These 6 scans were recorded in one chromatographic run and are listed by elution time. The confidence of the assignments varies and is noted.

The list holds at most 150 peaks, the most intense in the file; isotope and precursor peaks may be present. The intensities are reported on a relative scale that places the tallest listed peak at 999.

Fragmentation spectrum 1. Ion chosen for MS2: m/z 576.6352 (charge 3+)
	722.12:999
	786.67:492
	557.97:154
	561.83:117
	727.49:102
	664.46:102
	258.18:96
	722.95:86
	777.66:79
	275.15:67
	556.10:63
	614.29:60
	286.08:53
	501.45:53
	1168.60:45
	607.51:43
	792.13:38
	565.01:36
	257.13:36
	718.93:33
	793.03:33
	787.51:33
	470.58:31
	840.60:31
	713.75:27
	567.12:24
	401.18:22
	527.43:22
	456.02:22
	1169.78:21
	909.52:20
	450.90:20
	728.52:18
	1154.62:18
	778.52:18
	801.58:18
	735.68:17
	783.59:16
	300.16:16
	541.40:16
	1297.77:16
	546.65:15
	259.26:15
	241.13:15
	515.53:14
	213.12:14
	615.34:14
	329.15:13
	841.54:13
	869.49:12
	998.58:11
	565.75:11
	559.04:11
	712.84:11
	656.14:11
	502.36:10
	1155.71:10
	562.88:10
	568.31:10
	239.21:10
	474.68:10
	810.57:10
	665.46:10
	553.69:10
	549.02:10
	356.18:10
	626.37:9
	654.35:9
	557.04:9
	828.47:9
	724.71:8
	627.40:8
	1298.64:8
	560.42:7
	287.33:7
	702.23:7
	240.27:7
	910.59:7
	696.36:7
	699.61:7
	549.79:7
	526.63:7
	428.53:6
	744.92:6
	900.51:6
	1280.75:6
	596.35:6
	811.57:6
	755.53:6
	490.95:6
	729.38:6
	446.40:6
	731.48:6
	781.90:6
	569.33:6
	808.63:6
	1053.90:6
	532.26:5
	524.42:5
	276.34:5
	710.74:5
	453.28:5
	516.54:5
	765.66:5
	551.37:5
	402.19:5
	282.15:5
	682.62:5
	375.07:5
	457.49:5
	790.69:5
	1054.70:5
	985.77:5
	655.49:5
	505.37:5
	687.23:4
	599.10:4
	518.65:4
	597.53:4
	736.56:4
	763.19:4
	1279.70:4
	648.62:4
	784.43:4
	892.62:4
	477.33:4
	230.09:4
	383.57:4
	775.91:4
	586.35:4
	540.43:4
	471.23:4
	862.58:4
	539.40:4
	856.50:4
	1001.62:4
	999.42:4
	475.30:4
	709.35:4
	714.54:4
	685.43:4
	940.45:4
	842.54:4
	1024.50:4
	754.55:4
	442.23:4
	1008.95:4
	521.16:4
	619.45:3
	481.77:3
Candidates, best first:
1. [Carbamidomethyl]-VEDNVLTVARPSDQK	85%
2. anything else	15%
Precursor error: -0.7 ppm
Bond coverage: 8 of 14
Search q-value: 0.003
Observed mass: 1726.884 Da
Assigned peaks: 722.12 is y(13) 2+, 786.67 is y(14) 2+, 557.97 is y(10) 2+, 727.49 is b(13) 2+ or b(6), 664.46 is y(12) 2+, 258.18 is a(2) or y(2)-NH3, 275.15 is y(2), 614.29 is b(5), 286.08 is b(2), 501.45 is y(9) 2+, 607.51 is y(11) 2+, 257.13 is y(2)-H2O, 909.52 is b(8)-H2O, 450.90 is y(8) 2+, 615.34 is b(5) M+1, 910.59 is b(8)-H2O M+1

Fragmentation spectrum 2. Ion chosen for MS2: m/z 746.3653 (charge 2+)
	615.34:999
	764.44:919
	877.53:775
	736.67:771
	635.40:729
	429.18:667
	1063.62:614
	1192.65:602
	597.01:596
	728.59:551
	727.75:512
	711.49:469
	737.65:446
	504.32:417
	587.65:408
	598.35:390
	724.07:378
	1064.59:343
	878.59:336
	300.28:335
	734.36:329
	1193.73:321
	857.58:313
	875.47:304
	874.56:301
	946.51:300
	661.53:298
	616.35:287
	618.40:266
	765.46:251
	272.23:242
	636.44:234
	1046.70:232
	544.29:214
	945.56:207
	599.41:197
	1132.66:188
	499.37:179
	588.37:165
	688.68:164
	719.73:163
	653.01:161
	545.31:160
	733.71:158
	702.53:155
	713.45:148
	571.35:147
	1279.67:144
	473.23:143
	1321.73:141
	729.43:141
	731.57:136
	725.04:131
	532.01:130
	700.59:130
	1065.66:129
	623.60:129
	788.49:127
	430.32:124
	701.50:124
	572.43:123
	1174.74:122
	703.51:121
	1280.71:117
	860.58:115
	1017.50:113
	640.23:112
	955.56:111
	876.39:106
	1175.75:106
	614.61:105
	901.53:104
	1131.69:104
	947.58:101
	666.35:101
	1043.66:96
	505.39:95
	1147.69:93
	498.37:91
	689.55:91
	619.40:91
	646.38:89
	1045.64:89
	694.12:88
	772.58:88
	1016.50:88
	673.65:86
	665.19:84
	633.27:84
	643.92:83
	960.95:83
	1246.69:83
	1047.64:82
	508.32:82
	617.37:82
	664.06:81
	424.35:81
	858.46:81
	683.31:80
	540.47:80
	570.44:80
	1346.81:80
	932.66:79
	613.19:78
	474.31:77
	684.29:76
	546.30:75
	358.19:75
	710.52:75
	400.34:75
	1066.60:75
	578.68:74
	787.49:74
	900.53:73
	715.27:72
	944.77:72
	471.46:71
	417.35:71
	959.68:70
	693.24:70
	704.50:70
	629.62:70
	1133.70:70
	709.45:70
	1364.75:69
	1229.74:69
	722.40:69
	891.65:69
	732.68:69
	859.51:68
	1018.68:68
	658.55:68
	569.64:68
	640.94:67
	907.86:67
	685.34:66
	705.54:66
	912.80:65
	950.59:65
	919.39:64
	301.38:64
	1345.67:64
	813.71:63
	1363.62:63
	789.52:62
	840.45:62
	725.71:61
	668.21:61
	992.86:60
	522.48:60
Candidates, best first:
1. [Carbamidomethyl]-LEEWIEMSNRK	85%
2. anything else	15%
Precursor error: -1.8 ppm
Bond coverage: 9 of 10
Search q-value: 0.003
Observed mass: 1490.716 Da
Assigned peaks: 615.34 is b(4), 764.44 is y(6), 877.53 is y(7), 635.40 is y(5), 429.18 is b(3), 1063.62 is y(8), 1192.65 is y(9), 597.01 is y(9) 2+, 504.32 is y(4), 1064.59 is y(8) M+1, 878.59 is y(7) M+1, 300.28 is b(2), 1193.73 is y(9) M+1, 857.58 is b(6), 661.53 is y(10) 2+, 616.35 is b(4) M+1, 618.40 is y(5)-NH3, 765.46 is y(6) M+1, 272.23 is a(2), 636.44 is y(5) M+1, 1321.73 is y(10), 430.32 is b(3) M+1, 505.39 is y(4) M+1, 619.40 is y(5)-NH3 M+1, 1045.64 is y(8)-H2O, 858.46 is b(6) M+1, 710.52 is b(5)-H2O, 400.34 is y(3)-NH3, 417.35 is y(3), 1345.67 is b(10)

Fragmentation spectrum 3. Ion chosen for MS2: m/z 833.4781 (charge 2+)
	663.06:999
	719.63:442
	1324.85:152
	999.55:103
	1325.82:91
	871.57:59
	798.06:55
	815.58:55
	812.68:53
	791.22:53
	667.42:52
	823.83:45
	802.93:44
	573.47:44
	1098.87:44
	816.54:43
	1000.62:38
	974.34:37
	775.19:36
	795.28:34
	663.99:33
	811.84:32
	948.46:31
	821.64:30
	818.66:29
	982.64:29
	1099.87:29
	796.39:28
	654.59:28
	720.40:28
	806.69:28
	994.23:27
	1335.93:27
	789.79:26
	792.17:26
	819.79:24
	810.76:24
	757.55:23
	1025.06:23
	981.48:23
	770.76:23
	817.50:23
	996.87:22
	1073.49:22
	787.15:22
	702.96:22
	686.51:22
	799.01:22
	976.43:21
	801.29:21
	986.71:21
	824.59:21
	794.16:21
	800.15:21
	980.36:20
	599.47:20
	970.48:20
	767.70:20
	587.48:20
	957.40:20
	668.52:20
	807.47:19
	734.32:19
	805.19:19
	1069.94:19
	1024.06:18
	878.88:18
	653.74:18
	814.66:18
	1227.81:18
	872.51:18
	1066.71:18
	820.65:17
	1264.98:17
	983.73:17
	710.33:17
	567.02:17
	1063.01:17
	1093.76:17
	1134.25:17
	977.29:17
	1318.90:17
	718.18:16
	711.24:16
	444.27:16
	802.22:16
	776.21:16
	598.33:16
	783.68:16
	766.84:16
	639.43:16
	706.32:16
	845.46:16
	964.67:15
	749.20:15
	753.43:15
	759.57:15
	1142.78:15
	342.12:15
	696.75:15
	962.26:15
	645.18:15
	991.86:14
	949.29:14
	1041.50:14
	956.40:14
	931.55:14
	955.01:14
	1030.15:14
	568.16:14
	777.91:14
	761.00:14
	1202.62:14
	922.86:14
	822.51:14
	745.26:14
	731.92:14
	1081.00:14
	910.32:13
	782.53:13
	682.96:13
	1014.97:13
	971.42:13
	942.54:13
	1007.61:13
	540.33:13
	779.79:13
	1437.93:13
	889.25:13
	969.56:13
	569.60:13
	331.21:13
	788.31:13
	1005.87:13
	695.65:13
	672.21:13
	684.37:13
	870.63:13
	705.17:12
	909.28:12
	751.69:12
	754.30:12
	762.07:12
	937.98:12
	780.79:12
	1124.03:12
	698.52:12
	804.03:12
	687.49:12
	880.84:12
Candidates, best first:
1. VELPEVQNAIQ[Deamidated]IALK	98%
Precursor error: +4.1 ppm
Bond coverage: 8 of 14
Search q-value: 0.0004
Observed mass: 1664.942 Da
Assigned peaks: 663.06 is y(12) 2+, 719.63 is y(13) 2+, 1324.85 is y(12), 999.55 is y(9), 1325.82 is y(12) M+1, 871.57 is y(8), 667.42 is b(6), 573.47 is y(5), 1000.62 is y(9) M+1, 982.64 is y(9)-NH3, 1335.93 is b(12), 757.55 is y(7), 686.51 is y(6), 872.51 is y(8) M+1, 983.73 is y(9)-NH3 M+1, 687.49 is y(6) M+1

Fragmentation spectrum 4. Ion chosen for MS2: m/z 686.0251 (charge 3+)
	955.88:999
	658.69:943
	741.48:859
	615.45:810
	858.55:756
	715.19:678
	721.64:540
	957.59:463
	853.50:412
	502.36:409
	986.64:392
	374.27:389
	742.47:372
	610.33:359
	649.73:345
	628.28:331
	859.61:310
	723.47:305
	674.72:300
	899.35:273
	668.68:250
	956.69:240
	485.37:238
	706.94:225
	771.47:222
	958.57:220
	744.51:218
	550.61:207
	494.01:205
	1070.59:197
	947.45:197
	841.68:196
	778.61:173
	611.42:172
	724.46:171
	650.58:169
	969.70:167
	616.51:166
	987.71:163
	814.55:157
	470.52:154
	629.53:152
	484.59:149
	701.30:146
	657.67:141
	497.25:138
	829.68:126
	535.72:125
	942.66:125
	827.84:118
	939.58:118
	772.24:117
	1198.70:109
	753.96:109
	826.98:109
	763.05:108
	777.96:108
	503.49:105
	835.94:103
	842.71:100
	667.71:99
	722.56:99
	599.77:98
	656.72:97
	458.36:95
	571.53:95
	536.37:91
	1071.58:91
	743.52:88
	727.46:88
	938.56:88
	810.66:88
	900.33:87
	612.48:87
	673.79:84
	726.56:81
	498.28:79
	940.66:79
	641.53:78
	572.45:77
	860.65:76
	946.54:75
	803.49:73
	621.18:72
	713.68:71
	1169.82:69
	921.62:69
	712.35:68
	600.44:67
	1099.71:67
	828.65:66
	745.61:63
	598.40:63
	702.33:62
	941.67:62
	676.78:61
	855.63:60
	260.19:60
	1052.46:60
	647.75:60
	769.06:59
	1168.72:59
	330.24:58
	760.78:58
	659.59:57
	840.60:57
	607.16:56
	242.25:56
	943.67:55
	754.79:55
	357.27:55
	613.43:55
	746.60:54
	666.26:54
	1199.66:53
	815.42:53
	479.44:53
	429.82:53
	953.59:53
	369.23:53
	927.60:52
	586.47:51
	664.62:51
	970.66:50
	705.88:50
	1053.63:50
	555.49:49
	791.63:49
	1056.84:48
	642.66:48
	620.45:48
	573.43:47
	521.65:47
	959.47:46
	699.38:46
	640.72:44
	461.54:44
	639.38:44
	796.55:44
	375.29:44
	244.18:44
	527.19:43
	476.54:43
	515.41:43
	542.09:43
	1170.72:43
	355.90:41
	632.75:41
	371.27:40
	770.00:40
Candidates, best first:
1. EGAEQIISEIQNQ[Deamidated]LQNLK	85%
2. EGAEQIISEIQN[Deamidated]QLQNLK	15%
The peaks do not settle the modification site.
Precursor error: +2.5 ppm
Bond coverage: 12 of 17
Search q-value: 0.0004
Observed mass: 2055.053 Da
Assigned peaks for the leading candidate: 955.88 is b(17) 2+, 658.69 is y(11) 2+, 741.48 is b(7), 615.45 is y(5), 858.55 is y(7), 715.19 is y(12) 2+, 721.64 is b(13) 2+, 957.59 is b(9), 502.36 is y(4), 986.64 is y(8), 374.27 is y(3), 742.47 is b(7) M+1, 610.33 is b(6)-H2O, 628.28 is b(6), 859.61 is y(7) M+1, 723.47 is b(7)-H2O, 485.37 is y(4)-NH3, 771.47 is y(13) 2+, 958.57 is b(9) M+1, 744.51 is y(6), 550.61 is y(9) 2+, 494.01 is y(8) 2+, 1070.59 is b(10), 611.42 is b(6)-H2O M+1, 616.51 is y(5) M+1, 987.71 is y(8) M+1, 497.25 is b(5)-H2O, 1198.70 is b(11), 777.96 is b(14) 2+, 503.49 is y(4) M+1, 599.77 is b(11) 2+, 1071.58 is b(10) M+1, 727.46 is y(6)-NH3, 1099.71 is y(9), 745.61 is y(6) M+1, 598.40 is y(5)-NH3, 260.19 is y(2), 242.25 is y(2)-H2O, 357.27 is y(3)-NH3, 1199.66 is b(11) M+1, 369.23 is b(4)-H2O, 375.29 is y(3) M+1

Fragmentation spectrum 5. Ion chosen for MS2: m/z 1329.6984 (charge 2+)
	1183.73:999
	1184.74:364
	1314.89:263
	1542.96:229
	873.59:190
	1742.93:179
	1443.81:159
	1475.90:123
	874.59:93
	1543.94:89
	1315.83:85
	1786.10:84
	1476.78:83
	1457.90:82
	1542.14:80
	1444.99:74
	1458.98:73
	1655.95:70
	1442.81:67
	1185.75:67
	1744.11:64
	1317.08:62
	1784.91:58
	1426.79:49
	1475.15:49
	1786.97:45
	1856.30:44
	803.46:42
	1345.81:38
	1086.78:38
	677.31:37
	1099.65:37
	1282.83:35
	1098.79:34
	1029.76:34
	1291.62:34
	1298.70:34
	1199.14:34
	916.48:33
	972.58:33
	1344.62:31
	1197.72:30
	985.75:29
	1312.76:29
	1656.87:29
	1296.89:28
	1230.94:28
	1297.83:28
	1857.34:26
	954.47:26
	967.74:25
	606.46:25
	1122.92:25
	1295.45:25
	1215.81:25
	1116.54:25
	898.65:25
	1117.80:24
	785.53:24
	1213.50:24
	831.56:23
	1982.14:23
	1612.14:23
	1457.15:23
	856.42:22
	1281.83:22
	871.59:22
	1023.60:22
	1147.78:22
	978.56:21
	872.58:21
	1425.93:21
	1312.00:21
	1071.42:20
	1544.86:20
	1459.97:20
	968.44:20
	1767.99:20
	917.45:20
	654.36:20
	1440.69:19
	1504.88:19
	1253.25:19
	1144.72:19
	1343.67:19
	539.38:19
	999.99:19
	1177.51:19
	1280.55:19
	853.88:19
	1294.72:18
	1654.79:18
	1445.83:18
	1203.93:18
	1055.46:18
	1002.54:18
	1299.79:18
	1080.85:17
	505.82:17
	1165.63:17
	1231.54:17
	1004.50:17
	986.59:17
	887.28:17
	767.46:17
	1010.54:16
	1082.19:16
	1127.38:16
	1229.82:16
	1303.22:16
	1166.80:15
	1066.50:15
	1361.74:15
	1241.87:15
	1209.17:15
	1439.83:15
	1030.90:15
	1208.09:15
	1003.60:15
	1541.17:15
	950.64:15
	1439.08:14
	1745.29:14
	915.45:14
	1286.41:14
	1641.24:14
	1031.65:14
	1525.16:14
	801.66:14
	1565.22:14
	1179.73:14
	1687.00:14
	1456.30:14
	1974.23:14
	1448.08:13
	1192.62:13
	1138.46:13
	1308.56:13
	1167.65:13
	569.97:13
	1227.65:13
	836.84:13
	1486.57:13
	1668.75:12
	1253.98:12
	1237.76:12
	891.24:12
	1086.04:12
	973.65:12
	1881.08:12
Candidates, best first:
1. ALN[Deamidated]GMDSLLSIVQ[Deamidated]MPGGVPVATTSIGK	80%
2. anything else	20%
Observed mass: 2657.382 Da
Assigned peaks: 1183.73 is y(13), 1184.74 is y(13) M+1, 1314.89 is y(14), 1542.96 is y(16), 873.59 is y(9), 1742.93 is y(18), 1443.81 is y(15), 1475.90 is b(14), 874.59 is y(9) M+1, 1543.94 is y(16) M+1, 1315.83 is y(14) M+1, 1786.10 is b(18), 1476.78 is b(14) M+1, 1457.90 is b(14)-H2O, 1444.99 is y(15) M+1, 1458.98 is b(14)-H2O M+1, 1655.95 is y(17), 1744.11 is y(18) M+1, 1426.79 is y(15)-NH3, 1786.97 is b(18) M+1, 803.46 is b(8), 1086.78 is y(12), 677.31 is y(7), 1099.65 is b(11)-NH3, 1098.79 is b(11)-H2O, 1029.76 is y(11), 916.48 is b(9), 972.58 is y(10), 1344.62 is b(13), 1197.72 is b(12)-H2O, 1656.87 is y(17) M+1, 1296.89 is y(14)-H2O, 606.46 is y(6), 1215.81 is b(12), 1116.54 is b(11), 898.65 is b(9)-H2O, 785.53 is b(8)-H2O, 1982.14 is b(20), 1425.93 is y(15)-H2O, 917.45 is b(9) M+1, 1030.90 is y(11) M+1, 973.65 is y(10) M+1

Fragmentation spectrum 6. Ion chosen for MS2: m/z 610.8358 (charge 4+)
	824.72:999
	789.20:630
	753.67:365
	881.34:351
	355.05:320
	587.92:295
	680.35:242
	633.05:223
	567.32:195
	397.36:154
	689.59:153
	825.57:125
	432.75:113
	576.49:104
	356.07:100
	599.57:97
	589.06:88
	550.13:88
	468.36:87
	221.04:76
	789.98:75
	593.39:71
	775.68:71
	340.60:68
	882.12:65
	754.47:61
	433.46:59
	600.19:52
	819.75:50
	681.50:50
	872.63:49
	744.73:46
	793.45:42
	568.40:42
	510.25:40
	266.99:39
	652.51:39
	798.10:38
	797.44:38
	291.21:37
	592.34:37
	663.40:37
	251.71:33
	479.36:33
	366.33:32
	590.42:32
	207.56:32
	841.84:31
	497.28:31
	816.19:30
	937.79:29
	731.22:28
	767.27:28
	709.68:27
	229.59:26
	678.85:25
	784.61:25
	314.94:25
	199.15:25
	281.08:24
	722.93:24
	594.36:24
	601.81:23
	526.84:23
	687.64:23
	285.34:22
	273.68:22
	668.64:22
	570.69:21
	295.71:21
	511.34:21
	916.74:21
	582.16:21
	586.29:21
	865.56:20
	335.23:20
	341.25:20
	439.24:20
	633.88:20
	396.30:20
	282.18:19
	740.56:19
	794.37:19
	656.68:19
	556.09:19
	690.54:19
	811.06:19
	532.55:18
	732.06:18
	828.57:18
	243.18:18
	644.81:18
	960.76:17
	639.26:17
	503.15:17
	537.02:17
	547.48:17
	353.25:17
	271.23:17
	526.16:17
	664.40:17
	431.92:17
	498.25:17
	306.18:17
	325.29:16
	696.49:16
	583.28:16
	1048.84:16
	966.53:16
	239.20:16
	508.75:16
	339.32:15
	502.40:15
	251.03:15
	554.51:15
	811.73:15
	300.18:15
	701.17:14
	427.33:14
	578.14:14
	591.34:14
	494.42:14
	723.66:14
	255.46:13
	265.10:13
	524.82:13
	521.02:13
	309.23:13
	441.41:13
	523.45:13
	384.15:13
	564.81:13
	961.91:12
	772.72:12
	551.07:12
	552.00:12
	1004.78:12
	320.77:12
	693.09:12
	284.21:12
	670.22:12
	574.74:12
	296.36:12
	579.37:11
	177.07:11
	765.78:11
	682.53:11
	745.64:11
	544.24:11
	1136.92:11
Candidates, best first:
1. [Delta:H(2)C(2)]-AGAVNAGLLAAQILSAFDEDLARK	70%
2. anything else	30%
Observed mass: 2439.314 Da
Assigned peaks: 824.72 is y(15) 2+, 789.20 is y(14) 2+, 753.67 is y(13) 2+, 881.34 is y(16) 2+, 587.92 is y(16) 3+, 680.35 is b(8), 633.05 is y(11) 2+, 567.32 is b(7), 397.36 is b(9) 2+, 689.59 is y(12) 2+, 432.75 is b(10) 2+, 576.49 is y(10) 2+, 550.13 is y(15) 3+ or b(7)-NH3, 468.36 is b(11) 2+, 681.50 is b(8) M+1, 793.45 is b(9), 568.40 is b(7) M+1, 510.25 is b(6), 794.37 is b(9) M+1

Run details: Species: Bacillus subtilis subsp. subtilis str. 168. Protease used: trypsin. Fragmentation used: CID. Low-resolution MS/MS; allow 0.5 m/z on fragment masses.